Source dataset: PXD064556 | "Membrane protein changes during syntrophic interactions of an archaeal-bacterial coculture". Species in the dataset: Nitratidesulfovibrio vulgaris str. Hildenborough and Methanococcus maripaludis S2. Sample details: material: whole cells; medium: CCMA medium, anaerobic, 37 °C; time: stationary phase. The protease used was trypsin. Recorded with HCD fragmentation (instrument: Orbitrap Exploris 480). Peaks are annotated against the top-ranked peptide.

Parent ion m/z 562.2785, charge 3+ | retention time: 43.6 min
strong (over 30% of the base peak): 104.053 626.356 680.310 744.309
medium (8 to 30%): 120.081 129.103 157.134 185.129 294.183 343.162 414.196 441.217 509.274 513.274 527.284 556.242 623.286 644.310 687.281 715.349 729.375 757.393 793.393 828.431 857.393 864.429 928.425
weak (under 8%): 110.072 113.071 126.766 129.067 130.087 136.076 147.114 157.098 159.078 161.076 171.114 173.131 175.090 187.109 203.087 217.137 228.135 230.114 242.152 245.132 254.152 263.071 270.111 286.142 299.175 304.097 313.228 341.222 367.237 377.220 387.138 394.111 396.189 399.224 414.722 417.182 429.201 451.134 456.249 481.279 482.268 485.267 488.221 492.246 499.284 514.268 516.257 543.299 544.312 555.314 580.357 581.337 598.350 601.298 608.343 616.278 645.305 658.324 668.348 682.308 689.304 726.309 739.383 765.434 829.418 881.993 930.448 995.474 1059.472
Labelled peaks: 104.053 = imm(M), 120.081 = imm(F), 129.067 = int. AG, 129.103 = y1-H2O, 130.087 = y1-NH3, 147.114 = y1, 157.098 = int. GV, 157.134 = a2, 171.114 = int. VA, 175.090 = int. MA-CO, 185.129 = b2, 203.087 = int. MA, 228.135 = int. AGV, 242.152 = b3, 263.071 = int. DM(+15.99), 270.111 = y4-NH3 2+, 286.142 = int. VAD, 294.183 = y2, 299.175 = int. AGVA, 304.097 = int. GMD, 341.222 = b4, 343.162 = int. GVAD, 377.220 = y3-CH4SO, 394.111 = int. MDM(+15.99), 417.182 = int. ADVM, 429.201 = y7 2+, 441.217 = y3, 451.134 = int. GMDM(+15.99), 492.246 = y4-CH4SO, 509.274 = b6-H2O, 527.284 = b6, 556.242 = y4, 608.343 = b7-H2O, 623.286 = y5-CH4SO, 626.356 = b7, 680.310 = y6-CH4SO, 687.281 = y5, 726.309 = y6-H2O, 739.383 = b8-H2O, 744.309 = y6, 757.393 = b8, 793.393 = y7-CH4SO, 828.431 = b9, 857.393 = y7, 864.429 = y8-CH4SO, 928.425 = y8, 995.474 = y9-CH4SO, 1059.472 = y9
Peptide candidates: {"IAGVADVMALGMDM(+15.99)FK": "99%"}
Mods: oxidation on M14; Molecular formula: C73H121N17O22S3; Calculated monoisotopic mass: 1683.8034 Da; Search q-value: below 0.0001; Taxon: Nitratidesulfovibrio vulgaris; Precursor neutral mass: 1683.814 Da